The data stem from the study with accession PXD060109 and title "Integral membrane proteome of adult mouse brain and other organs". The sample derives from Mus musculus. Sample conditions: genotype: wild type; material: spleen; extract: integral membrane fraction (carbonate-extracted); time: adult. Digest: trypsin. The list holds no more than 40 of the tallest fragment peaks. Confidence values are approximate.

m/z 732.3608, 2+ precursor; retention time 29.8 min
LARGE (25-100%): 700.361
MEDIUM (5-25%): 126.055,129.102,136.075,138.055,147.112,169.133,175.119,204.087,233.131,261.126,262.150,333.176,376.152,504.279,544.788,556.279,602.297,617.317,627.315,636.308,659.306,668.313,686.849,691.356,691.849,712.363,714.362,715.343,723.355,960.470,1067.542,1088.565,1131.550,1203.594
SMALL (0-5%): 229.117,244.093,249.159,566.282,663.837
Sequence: M[Oxidation]IDKNLREDGEK [good, 90%]
Theoretical neutral mass: 1462.7086 Da
Precursor error: -1.1 ppm
Intensity explained: 59%
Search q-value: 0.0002
Source protein: Guanine nucleotide-binding protein G(i) subunit alpha-2 (Gnai2, P08752)
Residues: 18-29
Residues whose order the peaks leave open: M1-I2, N5-D9, G10-E11
Marked peaks: 700.361 precursor-CH4SO(2+) | 333.176 y(3) | 233.131 a(2) | 723.355 precursor-H2O(2+) | 147.112 y(1) | 129.102 y(1)-H2O | 544.788 y(9)(2+) | 960.470 y(8) | 602.297 y(10)(2+) | 1203.594 y(10) | 376.152 b(3) | 1067.542 b(9)-CH4SO | 1088.565 y(9) | 659.306 b(11)(2+) | 261.126 b(2) | 1131.550 b(9)